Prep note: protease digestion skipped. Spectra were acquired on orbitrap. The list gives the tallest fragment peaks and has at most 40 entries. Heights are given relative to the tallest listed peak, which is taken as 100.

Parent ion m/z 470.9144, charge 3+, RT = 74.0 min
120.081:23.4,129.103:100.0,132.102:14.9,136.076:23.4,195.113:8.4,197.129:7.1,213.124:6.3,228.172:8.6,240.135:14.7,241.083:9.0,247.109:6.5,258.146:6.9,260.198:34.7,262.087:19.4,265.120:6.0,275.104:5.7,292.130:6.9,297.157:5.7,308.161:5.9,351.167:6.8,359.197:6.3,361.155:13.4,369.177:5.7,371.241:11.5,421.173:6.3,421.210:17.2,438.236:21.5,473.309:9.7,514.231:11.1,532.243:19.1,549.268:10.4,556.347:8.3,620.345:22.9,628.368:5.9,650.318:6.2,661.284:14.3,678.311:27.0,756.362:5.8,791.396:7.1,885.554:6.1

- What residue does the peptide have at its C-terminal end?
  Leucine or isoleucine, symbol L/I.

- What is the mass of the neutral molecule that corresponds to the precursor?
  (m/z − 1.00728) × 3 = 1409.721 Da.

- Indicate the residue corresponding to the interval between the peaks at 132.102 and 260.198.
  Gap 128.096: lysine (K), residue mass 128.095.

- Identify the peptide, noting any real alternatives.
  KEYQELM[Oxidation]NVKL
Confidence: 99%

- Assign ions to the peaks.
  260.198 (y2); 678.311 (b5); 136.076 (immonium Y); 620.345 (y5); 532.243 (b4-NH3); 421.210 (b3); 132.102 (y1); 240.135 (b2-H2O); 661.284 (b5-NH3); 361.155 (M[Oxidation]NV internal); 549.268 (b4); 473.309 (y4); 556.347 (y5-CH4SO); 791.396 (b6); 258.146 (b2); 421.173 (EYQ internal); 650.318 (a5)

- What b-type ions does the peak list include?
  b2, b3, b4, b5 and b6.

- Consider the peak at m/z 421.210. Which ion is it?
  m/z 421.210 is labelled b3, which refers to the first 3 residues (KEY), charge 1+.

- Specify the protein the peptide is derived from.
  Keratin, type II cytoskeletal 6A (KRT6A, P02538), residues 446 to 456 (other genes whose proteins hold it: 2).

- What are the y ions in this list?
  y1, y2, y4 and y5.